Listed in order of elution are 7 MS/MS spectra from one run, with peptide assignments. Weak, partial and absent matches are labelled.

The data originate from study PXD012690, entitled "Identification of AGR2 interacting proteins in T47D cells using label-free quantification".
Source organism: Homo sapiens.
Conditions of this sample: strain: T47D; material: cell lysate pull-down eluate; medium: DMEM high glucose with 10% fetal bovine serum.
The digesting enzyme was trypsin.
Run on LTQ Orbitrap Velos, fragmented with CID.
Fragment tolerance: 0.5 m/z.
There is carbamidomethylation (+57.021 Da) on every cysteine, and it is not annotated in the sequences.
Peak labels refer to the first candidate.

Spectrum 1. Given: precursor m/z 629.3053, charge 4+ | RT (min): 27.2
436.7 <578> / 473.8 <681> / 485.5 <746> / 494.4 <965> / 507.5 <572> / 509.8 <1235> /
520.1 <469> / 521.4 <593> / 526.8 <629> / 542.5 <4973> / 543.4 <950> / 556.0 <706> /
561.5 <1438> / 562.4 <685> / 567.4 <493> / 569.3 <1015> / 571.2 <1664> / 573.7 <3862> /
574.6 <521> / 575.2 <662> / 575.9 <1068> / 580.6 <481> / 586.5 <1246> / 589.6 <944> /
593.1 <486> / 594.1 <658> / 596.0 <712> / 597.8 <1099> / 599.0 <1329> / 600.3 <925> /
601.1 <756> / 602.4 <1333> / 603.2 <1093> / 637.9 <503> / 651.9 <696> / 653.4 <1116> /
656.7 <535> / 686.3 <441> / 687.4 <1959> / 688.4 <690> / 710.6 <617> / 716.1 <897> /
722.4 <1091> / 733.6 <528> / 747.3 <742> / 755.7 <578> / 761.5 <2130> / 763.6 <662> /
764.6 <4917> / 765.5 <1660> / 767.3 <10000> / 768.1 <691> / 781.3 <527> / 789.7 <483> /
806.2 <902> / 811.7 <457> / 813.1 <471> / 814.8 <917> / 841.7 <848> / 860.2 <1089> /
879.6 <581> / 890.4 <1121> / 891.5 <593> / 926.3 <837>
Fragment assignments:
716.1	y(14)++
764.6	y(15)++ +P
542.5	y(16)+++ +P
841.7	y(17)++ +G
561.5	y(17)+++
767.3	y(23)+++
890.4	b(9)
494.4	b(10)++ +P
571.2	b(12)++ +PG
687.4	y(13)++ or y(6)-H2O
Shortlist: {"SQPNHTPAGPPGPSSNPVSN[+0.9840]GKETR": "doubtful"}

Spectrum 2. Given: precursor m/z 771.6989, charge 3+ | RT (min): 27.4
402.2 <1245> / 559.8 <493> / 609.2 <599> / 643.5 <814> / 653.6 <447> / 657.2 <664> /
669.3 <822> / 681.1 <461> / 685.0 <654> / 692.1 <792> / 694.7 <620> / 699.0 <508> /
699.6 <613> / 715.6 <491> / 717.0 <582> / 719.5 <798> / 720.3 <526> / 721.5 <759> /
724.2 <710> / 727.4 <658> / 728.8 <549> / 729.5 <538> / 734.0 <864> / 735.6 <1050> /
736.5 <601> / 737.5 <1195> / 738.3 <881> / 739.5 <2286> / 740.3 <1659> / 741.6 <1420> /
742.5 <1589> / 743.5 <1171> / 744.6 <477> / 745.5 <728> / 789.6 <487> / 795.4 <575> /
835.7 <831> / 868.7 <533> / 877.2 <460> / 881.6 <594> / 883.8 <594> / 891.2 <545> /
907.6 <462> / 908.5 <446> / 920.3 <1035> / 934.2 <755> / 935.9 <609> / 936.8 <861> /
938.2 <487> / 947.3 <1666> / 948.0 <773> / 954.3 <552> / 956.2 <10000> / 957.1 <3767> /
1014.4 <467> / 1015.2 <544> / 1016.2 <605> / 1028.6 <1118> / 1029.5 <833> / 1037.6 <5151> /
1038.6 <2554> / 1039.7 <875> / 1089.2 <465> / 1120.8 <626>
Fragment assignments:
715.6	y(11)++
907.6	y(15)++
956.2	y(16)++ +P
1037.6	y(17)++ +Y
402.2	b(3) +THY
835.7	b(14)++
1028.6	y(17)-H2O++
643.5	y(5) or b(11)-H2O++
Shortlist: {"THYPAQQGEYQTHQPVYHK selected as M+1": "leaning"}

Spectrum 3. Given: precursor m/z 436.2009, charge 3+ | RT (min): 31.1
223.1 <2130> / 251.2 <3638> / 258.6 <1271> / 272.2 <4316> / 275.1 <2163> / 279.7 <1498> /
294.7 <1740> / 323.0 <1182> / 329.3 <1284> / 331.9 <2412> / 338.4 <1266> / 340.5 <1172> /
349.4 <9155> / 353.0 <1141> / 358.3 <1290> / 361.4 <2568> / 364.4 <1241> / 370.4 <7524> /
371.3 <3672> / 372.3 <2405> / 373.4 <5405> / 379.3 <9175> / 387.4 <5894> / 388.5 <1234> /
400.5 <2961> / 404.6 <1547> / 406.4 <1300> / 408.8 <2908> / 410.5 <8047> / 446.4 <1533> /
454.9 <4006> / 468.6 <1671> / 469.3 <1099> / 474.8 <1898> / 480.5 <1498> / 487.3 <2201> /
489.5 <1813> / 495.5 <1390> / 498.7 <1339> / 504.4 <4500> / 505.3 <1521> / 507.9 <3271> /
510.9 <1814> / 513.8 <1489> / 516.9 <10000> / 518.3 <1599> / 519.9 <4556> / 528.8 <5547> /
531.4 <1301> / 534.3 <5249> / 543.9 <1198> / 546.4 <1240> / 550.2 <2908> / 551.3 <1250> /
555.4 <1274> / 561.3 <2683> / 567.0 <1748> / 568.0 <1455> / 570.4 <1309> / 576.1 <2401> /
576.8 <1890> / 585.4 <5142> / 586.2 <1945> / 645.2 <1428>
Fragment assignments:
272.2	y(2) +PR
534.3	y(4) +YV
331.9	y(5)++ +Q
528.8	y(9)++
585.4	y(10)++ +L
251.2	b(2) +HL
294.7	b(5)++ +SPD[+37.9469]
645.2	b(6) +G
387.4	b(7)++ +Q
518.3	b(9)++ +YV
567.0	b(10)++ +P
223.1	a(2)
Shortlist: {"HLSPDGQYVPR, carrying a calcium ion in place of two protons (+37.947 Da) at an undetermined site": "fairly confident"}

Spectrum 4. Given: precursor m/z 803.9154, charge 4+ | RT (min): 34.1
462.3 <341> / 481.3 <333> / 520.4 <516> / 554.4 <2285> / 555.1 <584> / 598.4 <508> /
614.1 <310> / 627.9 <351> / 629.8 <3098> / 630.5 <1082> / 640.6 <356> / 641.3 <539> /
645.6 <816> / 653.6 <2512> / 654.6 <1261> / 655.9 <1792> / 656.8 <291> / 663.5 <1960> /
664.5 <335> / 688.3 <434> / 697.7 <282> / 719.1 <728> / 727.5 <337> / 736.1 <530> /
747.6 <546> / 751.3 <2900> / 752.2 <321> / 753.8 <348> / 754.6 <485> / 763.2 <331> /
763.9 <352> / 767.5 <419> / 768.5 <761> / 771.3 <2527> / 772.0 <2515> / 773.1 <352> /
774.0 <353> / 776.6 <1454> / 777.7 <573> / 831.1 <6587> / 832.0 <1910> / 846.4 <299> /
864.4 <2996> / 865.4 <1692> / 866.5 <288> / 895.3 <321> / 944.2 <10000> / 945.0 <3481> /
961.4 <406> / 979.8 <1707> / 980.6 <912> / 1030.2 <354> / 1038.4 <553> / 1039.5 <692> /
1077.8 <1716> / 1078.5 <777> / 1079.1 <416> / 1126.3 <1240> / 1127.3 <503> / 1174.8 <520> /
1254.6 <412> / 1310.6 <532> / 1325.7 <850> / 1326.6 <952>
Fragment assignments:
598.4	y(5)
727.5	y(6) +E
1039.5	y(9) +PSQ
655.9	y(12)++ +PSS
831.1	y(16)++
554.4	y(16)+++
944.2	y(18)++ +PE
629.8	y(18)+++
979.8	y(19)++ +A
653.6	y(19)+++
1077.8	y(21)++ +PV
1126.3	y(22)++ +P
751.3	y(22)+++
1174.8	y(23)++ +P
864.4	b(9)
961.4	b(10) +P
1254.6	b(13) +PPV
1325.7	b(14) +A
663.5	b(14)++
776.6	b(16)++ +PE
846.4	b(9)-H2O
865.4	b(9) isotope
Shortlist: {"KYGGSVGSQPPPVAPEPGPVPSSPSQEPPTKR selected as M+1": "fairly confident"}

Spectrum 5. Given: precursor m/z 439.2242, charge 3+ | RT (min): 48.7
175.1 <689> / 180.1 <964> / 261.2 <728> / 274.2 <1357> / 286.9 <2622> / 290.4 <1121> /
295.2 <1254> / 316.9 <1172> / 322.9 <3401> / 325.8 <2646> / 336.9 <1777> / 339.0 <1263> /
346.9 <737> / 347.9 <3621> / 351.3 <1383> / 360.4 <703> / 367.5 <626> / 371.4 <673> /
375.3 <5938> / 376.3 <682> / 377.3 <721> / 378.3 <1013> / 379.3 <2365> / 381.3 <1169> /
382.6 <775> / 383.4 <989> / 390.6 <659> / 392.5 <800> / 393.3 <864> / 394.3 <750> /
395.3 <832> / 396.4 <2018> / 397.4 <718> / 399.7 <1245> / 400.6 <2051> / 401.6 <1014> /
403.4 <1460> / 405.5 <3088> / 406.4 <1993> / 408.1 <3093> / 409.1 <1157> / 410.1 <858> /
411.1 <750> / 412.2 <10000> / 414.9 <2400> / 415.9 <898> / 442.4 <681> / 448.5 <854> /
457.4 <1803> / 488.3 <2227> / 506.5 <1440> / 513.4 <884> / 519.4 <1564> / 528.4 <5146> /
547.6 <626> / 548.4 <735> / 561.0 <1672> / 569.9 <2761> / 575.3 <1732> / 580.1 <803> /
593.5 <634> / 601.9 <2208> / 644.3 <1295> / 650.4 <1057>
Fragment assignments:
175.1	y(1) +R
274.2	y(2) +V
375.3	y(3) +T
488.3	y(4) +L
575.3	y(5) +S
336.9	y(6)++ +P
405.5	y(7)++ +D[+21.9819]
528.4	y(9)++ +FV
601.9	y(10)++ +M[+15.9949]
261.2	b(2) +IM[+15.9949]
408.1	b(3) +F
644.3	b(5) +VD[+21.9819]
322.9	b(5)++
371.4	b(6)++ +P
414.9	b(7)++ +S
376.3	y(3) isotope
409.1	b(3) isotope
Shortlist: {"IM[+15.9949]FVDPSLTVR, carrying a sodium ion in place of a proton (+21.982 Da) at an undetermined site": "fairly confident"}

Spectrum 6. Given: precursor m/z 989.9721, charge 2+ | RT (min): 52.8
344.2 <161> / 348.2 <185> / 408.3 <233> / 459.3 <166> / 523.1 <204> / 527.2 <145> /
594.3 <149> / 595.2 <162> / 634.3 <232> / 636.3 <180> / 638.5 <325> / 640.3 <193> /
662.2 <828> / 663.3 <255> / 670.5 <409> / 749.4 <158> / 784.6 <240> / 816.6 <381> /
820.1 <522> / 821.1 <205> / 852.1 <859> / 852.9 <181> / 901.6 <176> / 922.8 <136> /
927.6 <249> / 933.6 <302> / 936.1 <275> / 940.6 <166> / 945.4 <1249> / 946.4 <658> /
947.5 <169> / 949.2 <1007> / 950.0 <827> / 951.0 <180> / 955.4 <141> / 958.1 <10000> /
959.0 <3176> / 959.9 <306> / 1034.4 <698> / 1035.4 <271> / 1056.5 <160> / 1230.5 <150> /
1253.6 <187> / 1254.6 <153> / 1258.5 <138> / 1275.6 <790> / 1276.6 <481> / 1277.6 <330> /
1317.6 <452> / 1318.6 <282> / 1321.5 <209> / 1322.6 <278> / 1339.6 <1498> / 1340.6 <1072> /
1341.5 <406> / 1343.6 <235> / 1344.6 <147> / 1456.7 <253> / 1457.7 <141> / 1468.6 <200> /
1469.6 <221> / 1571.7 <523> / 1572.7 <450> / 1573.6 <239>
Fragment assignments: none
Shortlist: not identified

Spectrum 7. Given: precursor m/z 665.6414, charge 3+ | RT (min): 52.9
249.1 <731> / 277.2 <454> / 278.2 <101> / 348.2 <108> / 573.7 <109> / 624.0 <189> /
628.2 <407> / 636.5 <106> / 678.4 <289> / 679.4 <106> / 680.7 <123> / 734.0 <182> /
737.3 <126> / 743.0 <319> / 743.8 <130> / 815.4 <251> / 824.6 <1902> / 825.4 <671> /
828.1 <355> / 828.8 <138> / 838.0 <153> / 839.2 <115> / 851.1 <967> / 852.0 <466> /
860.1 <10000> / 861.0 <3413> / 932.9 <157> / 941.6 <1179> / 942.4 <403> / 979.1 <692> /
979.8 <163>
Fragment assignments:
743.0	y(13)++
824.6	y(14)++ +Y
860.1	y(15)++ +A
941.6	y(16)++ +Y
277.2	b(2) +LY
678.4	b(5) +AYE[+37.9469]
815.4	y(14)-H2O++
851.1	y(15)-H2O++
249.1	a(2)
679.4	b(5) isotope
Shortlist: {"LYAYEPADTALLLDNM[+15.9949]K + a calcium ion in place of two protons (+37.947 Da) (site open)": "tentative"}